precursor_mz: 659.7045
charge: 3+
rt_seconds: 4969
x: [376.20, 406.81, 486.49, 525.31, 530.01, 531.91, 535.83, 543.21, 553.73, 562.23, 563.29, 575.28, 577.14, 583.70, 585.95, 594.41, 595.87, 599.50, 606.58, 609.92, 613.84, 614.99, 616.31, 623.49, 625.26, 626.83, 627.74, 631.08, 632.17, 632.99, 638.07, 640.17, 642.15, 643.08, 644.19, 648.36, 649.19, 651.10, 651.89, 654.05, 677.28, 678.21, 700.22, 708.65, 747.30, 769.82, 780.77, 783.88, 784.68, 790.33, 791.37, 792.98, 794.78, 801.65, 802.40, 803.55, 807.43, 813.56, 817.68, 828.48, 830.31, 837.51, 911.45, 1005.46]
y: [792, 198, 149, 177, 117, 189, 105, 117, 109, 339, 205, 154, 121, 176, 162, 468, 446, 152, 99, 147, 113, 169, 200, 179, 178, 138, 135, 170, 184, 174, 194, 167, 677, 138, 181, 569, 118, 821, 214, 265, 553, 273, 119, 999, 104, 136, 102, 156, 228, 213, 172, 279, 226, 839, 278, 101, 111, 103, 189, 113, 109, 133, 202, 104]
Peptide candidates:
#1 K(tmt)QINVC(cam)SQLDWK(tmt) (95%)
Modified residues: a TMT 6/10/11-plex tag on K1, carbamidomethylation on C6 and a TMT 6/10/11-plex tag on K12; Molecular formula: C82[13C]8H147N21[15N]2O24S; Calculated mass: 1976.0919 Da; Precursor mass error: -0.1 ppm; Bond coverage: 6 of 11; Protein: Nuclear pore complex protein Nup98-Nup96 (NUP98, P52948); Location: 1414-1425; Species: Homo sapiens; Order not fixed by the main ion series: K1-V5, S7-Q8
Ion assignments:
708.65 → b10(2+)
801.65 → b11(2+)
651.10 → b9(2+)
376.20 → y1
677.28 → y3
594.41 → b8(2+)
562.23 → y2
678.21 → y3+i
790.33 → y4
406.81 → b5(2+)
1005.46 → y6

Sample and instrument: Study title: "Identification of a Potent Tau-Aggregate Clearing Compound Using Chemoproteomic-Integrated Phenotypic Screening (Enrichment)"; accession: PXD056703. Sample species: Homo sapiens. Experimental condition: strain: SH-SY5Y; material: cell lysate; extract: streptavidin enrichment of probe-labelled proteins. Proteins were proteolysed with trypsin. Spectra were acquired by CID fragmentation; the instrument was Orbitrap Fusion Lumos. Fragment masses are of low resolution, good to about 0.5 m/z.